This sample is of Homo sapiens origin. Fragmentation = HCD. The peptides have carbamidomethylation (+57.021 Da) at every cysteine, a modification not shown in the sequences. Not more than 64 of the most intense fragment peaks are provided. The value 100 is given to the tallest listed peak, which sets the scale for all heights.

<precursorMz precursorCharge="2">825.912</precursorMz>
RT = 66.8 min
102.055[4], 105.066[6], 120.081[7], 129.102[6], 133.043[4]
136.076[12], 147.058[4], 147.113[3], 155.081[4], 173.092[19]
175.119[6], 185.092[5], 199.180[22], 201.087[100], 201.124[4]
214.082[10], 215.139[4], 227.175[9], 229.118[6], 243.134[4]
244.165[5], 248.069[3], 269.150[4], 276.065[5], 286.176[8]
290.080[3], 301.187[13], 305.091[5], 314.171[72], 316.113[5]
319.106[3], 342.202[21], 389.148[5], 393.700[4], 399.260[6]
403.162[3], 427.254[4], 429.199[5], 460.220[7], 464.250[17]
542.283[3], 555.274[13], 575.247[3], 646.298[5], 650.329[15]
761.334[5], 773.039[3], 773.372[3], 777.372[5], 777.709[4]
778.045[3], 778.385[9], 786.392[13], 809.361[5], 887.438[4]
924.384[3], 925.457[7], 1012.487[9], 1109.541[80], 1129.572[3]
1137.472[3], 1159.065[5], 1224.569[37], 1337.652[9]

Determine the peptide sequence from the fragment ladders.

The 2+ precursor ion, m/z 825.912, has neutral mass 1649.809 Da.

y series read C-terminus first; origin at water plus a proton (19.018):
y1 147.113: +128.095 = K
y2 244.165: +97.052 = P
y3 301.187: +57.022 = G
y4 464.250: +163.063 = Y
y5 650.329: +186.079 = W
y6 778.385: +128.056 = Q
y7 925.457: +147.072 = F
y8 1012.487: +87.030 = S
y9 1109.541: +97.054 = P
y10 1224.569: +115.028 = D
y11 1337.652: +113.083 = L/I
Whole peptide (MH+) minus the last y ion: 313.16 = an unread stretch

b series, read from the N-terminus, starting from a proton (1.007):
b2 201.087: +200.080 = a gap, perhaps A + E
b3 314.171: +113.084 = L/I
b4 427.254: +113.083 = L/I
b5 542.283: +115.029 = D

The steps fix [200.080]LLDPSFQWYGPK, where a mass stands for residues that they leave open. Each L may be isoleucine.

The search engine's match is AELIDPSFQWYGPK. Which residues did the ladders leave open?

200.080: AE, 200.080 by calculation
The whole peptide comes to 1649.809 Da, against 1649.809 measured.

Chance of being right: 99%
Labelled peaks: 102.055 -> Imm-E, 120.081 -> Imm-F, 129.102 -> y1-H2O, 136.076 -> Imm-Y, 147.113 -> y1, 155.081 -> int GP, 173.092 -> a2, 185.092 -> int PS, 199.180 -> int LI-CO, 201.087 -> b2, 201.124 -> int ID-CO, 215.139 -> int EL-CO, 227.175 -> int LI, 229.118 -> int ID, 243.134 -> int EL, 244.165 -> y2, 286.176 -> a3, 301.187 -> y3, 314.171 -> b3, 342.202 -> int LID, 399.260 -> a4, 427.254 -> b4, 460.220 -> int PSFQ, 464.250 -> y4, 542.283 -> b5, 555.274 -> y9++, 646.298 -> int PSFQW, 650.329 -> y5, 778.385 -> y6, 809.361 -> int PSFQWY, 925.457 -> y7, 1012.487 -> y8, 1109.541 -> y9, 1224.569 -> y10, 1337.652 -> y11